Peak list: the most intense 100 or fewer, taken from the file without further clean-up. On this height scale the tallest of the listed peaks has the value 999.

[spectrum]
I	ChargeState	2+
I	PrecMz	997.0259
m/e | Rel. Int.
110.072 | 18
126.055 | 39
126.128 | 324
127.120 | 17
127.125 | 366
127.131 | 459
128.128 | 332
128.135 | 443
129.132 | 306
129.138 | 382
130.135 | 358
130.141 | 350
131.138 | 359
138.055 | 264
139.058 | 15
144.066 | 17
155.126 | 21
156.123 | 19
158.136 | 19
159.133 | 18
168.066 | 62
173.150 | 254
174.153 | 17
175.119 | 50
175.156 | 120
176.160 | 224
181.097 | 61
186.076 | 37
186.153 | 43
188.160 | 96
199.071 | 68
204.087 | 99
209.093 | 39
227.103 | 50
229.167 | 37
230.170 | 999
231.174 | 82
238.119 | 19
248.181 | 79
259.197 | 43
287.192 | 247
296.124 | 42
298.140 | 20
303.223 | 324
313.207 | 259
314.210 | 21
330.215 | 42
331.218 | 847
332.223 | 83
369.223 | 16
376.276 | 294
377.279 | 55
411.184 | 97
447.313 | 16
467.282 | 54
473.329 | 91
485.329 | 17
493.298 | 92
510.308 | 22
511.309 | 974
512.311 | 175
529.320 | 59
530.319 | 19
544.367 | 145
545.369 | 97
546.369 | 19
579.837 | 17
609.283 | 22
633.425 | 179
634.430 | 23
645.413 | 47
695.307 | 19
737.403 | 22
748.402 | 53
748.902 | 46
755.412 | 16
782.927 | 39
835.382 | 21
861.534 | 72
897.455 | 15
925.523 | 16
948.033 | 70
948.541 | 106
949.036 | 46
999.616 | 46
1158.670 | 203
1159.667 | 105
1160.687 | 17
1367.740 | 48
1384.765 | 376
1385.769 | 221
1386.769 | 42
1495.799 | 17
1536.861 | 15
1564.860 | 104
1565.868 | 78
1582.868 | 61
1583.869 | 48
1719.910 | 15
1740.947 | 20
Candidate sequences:
- [TMT6plex]-TPT[Phospho]PEPAEVETRK[TMT6plex] - uncertain, 60%
- [TMT6plex]-T[Phospho]PTPEPAEVETRK[TMT6plex] - uncertain, 40%
These differ only in where the modification sits.
Protein: Nuclear receptor-binding protein (NRBP1, Q9UHY1); Precursor neutral mass: 1992.037 Da
Fragment ions, taking the likeliest candidate:
| m/z | ion |
|---|---|
| 376.276 | y1 +K[TMT6plex] |
| 633.425 | y3 +TR |
| 861.534 | y5 +VE |
| 1158.670 | y8 +PAE |
| 579.837 | y8 2+ |
| 1384.765 | y10 +PE |
| 331.218 | b1 +[TMT6plex]-T |
| 609.283 | b3 +PT[Phospho] |
| 835.382 | b5 +PE |
| 1367.740 | y10-NH3 |
| 1564.860 | y12-H3PO4 |
| 782.927 | y12-H3PO4 2+ |
| 511.309 | b3-H3PO4 |
| 737.403 | b5-H3PO4 |
| 303.223 | a1 |
| 948.033 | prec-H3PO4 2+ |
| 209.093 | int(PE-H2O) |
| 227.103 | int(PE) |
| 298.140 | int(EPA) |
| 230.170 | intact tag |
| 126.128 | reporter |
| 127.120 | reporter |
| 127.125 | reporter |
| 127.131 | reporter |
| 128.128 | reporter |
| 128.135 | reporter |
| 129.132 | reporter |
| 129.138 | reporter |
| 130.135 | reporter |
| 130.141 | reporter |
| 131.138 | reporter |
| 231.174 | intact tag isotope |
| 332.223 | b1 isotope |
| 377.279 | y1 isotope |
| 512.311 | b3-H3PO4 isotope |
| 634.430 | y3 isotope |
| 948.541 | prec-H3PO4 2+ isotope |
| 949.036 | prec-H3PO4 2+ 2nd isotope |
| 1159.667 | y8 isotope |
| 1160.687 | y8 2nd isotope |
| 1385.769 | y10 isotope |
| 1386.769 | y10 2nd isotope |
| 1565.868 | y12-H3PO4 isotope |

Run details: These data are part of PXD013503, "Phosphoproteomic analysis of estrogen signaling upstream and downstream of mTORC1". The sample material stems from Homo sapiens. Experimental condition: strain: MCF-7; material: cells; mixed conditions: estrogen; estrogen plus rapamycin. Instrument used: Q Exactive.